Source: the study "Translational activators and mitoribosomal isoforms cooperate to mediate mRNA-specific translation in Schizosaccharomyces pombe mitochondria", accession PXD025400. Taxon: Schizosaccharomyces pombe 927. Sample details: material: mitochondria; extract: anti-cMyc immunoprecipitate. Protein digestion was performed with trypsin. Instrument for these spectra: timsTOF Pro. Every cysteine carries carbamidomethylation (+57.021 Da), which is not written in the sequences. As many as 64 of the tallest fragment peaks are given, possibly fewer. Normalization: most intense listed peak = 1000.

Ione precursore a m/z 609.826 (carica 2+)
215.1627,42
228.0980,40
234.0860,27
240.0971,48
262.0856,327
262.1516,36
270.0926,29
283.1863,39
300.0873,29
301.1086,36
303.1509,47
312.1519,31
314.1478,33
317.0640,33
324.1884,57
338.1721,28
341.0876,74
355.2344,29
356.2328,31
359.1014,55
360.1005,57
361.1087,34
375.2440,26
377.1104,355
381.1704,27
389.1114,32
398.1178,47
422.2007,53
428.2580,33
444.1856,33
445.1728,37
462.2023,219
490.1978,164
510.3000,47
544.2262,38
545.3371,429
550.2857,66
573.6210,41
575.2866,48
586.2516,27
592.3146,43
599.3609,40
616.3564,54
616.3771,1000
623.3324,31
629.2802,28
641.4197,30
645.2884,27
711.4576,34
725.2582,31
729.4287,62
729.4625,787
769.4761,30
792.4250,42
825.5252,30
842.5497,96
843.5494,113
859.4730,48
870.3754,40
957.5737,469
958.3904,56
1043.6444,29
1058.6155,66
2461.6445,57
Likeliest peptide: CTDLIAGLLSR
ID confidence: 99%
Next best: none found
Mods: only the fixed ones; Chemical formula: C51H91N15O17S; Calculated mass: 1217.6438 Da; Share of listed intensity explained: 67%; Cleavages seen: 7 of 10; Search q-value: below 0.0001; Neutral mass: 1217.637 Da
Identified fragments: 262.0856 b2; 262.1516 y2; 355.2344 internal LIAG; 356.2328 y7-H2O^2; 359.1014 b3-H2O; 377.1104 b3; 462.2023 a4; 490.1978 b4; 545.3371 y5; 616.3771 y6; 711.4576 y7-H2O; 729.4625 y7; 825.5252 y8-NH3; 842.5497 y8; 957.5737 y9; 1058.6155 y10